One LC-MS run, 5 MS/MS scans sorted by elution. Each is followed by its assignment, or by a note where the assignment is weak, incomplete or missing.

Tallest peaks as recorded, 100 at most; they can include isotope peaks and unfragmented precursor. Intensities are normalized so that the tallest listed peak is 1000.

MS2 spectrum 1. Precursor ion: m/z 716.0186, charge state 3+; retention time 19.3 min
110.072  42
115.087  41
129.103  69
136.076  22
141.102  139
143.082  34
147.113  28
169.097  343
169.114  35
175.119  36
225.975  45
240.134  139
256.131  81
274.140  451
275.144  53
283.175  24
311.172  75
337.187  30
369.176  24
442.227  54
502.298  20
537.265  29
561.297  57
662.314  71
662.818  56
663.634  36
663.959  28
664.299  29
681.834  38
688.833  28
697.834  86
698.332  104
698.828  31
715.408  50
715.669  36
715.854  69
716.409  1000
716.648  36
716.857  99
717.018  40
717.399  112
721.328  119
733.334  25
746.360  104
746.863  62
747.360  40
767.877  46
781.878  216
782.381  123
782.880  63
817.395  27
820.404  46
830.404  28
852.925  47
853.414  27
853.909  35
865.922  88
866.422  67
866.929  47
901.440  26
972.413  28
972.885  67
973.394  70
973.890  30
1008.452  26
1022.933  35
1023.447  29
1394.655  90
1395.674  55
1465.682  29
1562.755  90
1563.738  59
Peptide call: unknown

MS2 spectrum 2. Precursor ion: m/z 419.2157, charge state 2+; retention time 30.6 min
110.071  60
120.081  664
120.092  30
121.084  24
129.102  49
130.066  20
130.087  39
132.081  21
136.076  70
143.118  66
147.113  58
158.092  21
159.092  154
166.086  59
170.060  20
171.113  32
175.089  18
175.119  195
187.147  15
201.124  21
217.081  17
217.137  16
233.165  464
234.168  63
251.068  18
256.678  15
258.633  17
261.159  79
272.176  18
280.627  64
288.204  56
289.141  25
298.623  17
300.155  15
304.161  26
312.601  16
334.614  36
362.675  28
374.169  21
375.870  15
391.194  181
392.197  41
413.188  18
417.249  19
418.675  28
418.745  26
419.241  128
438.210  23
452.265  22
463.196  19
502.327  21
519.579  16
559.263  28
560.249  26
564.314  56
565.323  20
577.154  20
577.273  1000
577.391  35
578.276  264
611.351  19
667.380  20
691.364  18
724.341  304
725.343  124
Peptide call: no peptide assigned

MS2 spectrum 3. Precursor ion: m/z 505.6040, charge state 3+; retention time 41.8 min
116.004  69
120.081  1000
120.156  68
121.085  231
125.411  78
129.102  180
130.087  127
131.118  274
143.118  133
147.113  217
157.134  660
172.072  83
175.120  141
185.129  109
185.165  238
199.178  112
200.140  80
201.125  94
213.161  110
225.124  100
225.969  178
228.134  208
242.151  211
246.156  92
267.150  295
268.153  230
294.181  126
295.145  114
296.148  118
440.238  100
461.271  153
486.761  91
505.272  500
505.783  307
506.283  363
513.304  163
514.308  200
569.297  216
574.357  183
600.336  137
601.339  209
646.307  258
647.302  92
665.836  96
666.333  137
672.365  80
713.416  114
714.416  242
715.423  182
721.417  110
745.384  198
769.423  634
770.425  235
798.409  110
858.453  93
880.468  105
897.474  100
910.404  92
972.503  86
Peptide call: AIGAVMNLVYHGNR 90%
Mods: none
Matched intensity: 20%
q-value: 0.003
Peak annotations: 157.134 [a2] | 646.307 [y5] | 242.151 [b3] | 228.134 [int. GAV] | 745.384 [y6] | 175.120 [y1] | 666.333 [y12^2+ isotope] | 185.129 [b2] | 665.836 [y12^2+] | 858.453 [y7] | 486.761 [y8^2+] | 972.503 [y8]

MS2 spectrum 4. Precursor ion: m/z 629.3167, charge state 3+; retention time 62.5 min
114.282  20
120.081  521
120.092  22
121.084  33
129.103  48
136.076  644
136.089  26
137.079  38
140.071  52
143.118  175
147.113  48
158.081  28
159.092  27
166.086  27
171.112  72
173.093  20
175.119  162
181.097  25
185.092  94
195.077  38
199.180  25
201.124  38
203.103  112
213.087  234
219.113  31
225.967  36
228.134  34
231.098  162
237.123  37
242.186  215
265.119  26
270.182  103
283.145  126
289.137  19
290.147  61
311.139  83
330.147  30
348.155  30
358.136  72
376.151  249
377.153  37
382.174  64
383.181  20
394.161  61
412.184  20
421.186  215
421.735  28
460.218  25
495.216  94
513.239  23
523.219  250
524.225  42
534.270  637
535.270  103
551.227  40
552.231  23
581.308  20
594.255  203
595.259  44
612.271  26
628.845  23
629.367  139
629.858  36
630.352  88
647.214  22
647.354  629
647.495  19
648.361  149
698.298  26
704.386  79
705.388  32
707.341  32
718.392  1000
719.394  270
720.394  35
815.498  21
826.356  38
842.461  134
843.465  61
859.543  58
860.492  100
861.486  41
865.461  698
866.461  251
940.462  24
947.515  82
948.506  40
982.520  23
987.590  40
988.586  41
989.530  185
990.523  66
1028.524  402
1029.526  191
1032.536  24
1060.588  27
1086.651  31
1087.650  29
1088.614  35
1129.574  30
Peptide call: YQC[+57.0215]VFQLSGVTEDIVK 65%
Peak annotations: 136.076 [Y immonium] | 120.081 [F immonium] | 842.461 [y8-H2O] | 947.515 [y9] | 704.386 [y6] | 843.465 [y8-H2O isotope] | 147.113 [y1] | 129.103 [y1-H2O] | 551.227 [b4] | 826.356 [b6] | 137.079 [Y immonium isotope] | 121.084 [F immonium isotope] | 705.388 [y6 isotope] | 421.735 [y8-H2O^2+] | 1060.588 [y10] | 698.298 [b5] | 552.231 [b4 isotope]
Probably mixed in: ETYFAILMDR [z=2] - 175.119 [y1] | 231.098 [b2] | 290.147 [y2] | 394.161 [b3] | 421.186 [y3] | 534.270 [y4] | 612.271 [b5] | 647.354 [y5] | 718.392 [y6] | 865.461 [y7] | 1028.524 [y8] | 1129.574 [y9]

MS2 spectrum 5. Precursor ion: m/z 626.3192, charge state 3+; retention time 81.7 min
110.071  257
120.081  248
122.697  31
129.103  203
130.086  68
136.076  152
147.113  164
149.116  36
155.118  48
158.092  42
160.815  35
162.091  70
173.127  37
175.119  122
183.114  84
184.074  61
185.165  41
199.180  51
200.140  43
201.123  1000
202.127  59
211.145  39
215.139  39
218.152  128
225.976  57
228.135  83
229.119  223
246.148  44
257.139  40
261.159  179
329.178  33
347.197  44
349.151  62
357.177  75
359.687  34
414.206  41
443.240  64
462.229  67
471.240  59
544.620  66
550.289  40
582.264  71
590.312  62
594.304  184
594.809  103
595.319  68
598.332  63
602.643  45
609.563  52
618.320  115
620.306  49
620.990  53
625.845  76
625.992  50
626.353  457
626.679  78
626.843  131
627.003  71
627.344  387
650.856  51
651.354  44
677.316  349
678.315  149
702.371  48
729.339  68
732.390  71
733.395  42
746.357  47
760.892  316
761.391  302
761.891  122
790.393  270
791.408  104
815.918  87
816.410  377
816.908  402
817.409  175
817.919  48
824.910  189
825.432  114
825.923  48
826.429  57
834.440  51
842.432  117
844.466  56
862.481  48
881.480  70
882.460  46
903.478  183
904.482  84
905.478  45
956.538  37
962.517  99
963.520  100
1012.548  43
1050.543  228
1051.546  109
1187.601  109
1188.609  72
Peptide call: unknown

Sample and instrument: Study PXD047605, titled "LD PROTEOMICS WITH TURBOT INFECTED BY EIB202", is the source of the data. The sample comes from Scophthalmus maximus. Recorded for this sample: material: liver lipid droplets; time: 48 hours post-injection; treatment: PBS injection (control). Digestion: trypsin. Spectra were acquired by HCD fragmentation; the instrument was Q Exactive HF.